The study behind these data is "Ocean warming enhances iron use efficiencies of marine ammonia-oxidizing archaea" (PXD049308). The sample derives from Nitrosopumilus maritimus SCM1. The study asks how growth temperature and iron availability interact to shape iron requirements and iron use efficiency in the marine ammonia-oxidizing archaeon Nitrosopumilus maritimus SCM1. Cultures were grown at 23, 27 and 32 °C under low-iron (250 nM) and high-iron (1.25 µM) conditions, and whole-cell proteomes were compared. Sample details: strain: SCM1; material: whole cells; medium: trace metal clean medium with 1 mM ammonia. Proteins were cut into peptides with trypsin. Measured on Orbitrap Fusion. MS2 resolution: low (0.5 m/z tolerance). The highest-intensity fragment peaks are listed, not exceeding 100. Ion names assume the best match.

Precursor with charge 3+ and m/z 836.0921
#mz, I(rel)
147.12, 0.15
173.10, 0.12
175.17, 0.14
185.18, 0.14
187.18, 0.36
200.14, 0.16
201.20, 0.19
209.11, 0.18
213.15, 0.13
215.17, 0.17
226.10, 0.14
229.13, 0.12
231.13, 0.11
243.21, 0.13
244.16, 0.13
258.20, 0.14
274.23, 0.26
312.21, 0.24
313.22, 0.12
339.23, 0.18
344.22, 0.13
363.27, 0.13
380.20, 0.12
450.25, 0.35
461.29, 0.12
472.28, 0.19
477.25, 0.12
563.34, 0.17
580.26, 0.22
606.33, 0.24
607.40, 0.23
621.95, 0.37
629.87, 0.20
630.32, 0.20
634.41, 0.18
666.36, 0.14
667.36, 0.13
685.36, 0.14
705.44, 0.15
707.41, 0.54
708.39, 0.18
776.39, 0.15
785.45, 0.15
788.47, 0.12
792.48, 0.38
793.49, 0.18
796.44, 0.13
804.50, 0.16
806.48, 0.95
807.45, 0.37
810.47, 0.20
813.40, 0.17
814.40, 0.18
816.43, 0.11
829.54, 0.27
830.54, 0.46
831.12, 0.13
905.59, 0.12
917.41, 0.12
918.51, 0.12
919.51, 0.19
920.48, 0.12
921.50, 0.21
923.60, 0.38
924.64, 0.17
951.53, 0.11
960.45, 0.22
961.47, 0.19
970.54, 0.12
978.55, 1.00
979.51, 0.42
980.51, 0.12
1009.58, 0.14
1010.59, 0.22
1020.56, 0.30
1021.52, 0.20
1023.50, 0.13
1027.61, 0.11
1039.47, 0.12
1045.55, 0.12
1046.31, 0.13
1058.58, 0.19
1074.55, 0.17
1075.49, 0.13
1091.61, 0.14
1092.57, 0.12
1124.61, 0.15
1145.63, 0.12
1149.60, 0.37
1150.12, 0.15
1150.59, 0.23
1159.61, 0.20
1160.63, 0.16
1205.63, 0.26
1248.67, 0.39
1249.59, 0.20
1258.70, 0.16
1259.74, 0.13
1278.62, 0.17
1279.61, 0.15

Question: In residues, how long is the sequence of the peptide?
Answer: A total of 23 residues.

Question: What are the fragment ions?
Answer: 147.12 (y1 +K), 363.27 (y3 +ES), 477.25 (y4 +N), 606.33 (y5 +E), 707.41 (y6 +T), 806.48 (y7 +V), 919.51 (y8 +I), 1020.56 (y9 +T), 1149.60 (y10 +E), 1248.67 (y11 +V), 201.20 (b2 +IS), 804.50 (b8), 917.41 (b9 +L), 1045.55 (b10 +Q), 1159.61 (b11 +N), 580.26 (b11^2), 1258.70 (b12 +V), 629.87 (b12^2), 776.39 (a8), 708.39 (y6 isotope), 807.45 (y7 isotope), 920.48 (y8 isotope), 1021.52 (y9 isotope), 1160.63 (b11 isotope), 1249.59 (y11 isotope), 1259.74 (b12 isotope)

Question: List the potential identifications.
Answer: ISSSAQTELQNVVETIVTENESK (confident)

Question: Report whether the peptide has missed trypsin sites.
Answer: It has none.

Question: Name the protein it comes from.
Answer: RNA-binding protein (Nmar_1382, A9A2N9), residues 86 to 108.

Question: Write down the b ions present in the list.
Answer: b2, b8, b9, b10, b11 and b12.

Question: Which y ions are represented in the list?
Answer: y1, y3, y4, y5, y6, y7, y8, y9, y10 and y11.